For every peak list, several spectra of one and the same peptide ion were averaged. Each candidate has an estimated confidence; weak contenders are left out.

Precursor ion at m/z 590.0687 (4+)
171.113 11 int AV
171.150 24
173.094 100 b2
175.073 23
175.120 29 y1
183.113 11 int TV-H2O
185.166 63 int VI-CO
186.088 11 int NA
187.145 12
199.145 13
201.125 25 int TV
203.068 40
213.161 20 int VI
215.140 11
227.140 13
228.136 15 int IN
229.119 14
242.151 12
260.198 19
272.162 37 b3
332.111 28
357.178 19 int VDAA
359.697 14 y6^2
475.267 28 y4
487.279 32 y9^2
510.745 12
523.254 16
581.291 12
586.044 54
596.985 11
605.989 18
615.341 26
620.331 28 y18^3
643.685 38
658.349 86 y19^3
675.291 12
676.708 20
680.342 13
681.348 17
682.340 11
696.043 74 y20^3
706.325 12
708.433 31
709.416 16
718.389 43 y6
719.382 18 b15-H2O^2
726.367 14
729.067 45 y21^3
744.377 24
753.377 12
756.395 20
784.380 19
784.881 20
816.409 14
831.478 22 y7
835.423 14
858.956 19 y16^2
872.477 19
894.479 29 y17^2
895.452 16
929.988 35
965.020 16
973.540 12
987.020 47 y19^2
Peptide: TAVINAASGRQTVDAALKDAQTR (prob. 99%)
Modified residues: none; Theoretical neutral mass: 2356.2459 Da; Explained intensity: 52%; Order not shown by the fragments: T1-A2, S8-D14, K18-D19, A20-T22

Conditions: Taxonomy: Escherichia coli. Peptides were fragmented with HCD.